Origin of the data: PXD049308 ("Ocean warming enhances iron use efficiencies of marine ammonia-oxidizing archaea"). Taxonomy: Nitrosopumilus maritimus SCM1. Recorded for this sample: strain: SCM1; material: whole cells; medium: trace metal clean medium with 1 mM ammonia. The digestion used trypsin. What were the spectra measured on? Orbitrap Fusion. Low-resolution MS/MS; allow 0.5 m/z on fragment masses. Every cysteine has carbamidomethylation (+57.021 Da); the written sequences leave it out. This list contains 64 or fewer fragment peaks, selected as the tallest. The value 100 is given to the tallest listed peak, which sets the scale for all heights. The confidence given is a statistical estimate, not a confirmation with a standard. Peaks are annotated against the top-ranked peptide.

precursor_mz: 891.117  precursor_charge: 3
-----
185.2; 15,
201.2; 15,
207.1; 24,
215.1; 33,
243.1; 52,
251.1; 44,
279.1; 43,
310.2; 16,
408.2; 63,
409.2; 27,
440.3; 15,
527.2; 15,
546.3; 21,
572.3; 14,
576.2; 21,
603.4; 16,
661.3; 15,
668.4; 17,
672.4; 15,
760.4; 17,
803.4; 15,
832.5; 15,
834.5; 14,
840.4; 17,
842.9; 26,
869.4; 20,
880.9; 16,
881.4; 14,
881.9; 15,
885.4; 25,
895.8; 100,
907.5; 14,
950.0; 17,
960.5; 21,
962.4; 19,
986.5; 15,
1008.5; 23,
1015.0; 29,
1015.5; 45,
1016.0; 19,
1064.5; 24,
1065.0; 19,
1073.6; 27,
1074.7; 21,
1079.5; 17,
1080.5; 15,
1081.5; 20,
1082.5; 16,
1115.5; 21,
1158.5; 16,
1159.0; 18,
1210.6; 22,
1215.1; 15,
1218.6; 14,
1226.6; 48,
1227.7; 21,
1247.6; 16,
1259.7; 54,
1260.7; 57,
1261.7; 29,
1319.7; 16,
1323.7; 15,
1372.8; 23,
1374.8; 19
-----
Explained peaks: 546.3 y6 | 661.3 y7 +D | 869.4 y9 +AH | 1226.6 y12 +PFI | 834.5 y16++ | 950.0 y18++ +ET | 1015.0 y19++ +M | 1064.5 y20++ +V | 1115.5 y21++ +T | 1159.0 y22++ +S | 1215.1 y23++ +L | 243.1 b2 +IE | 1218.6 b11 | 201.2 y2-NH3 | 986.5 b9-H2O | 215.1 a2
Suggested sequence: IELSTVMETDVNLPFIAHDPSSGAK (secure, 99%)
PTMs: none | Bond coverage: 12 of 24 | Residues the ladder does not order: I1-E2, E8-T9, D10-V11, N12-L13, P14-I16, A17-H18, P20-K25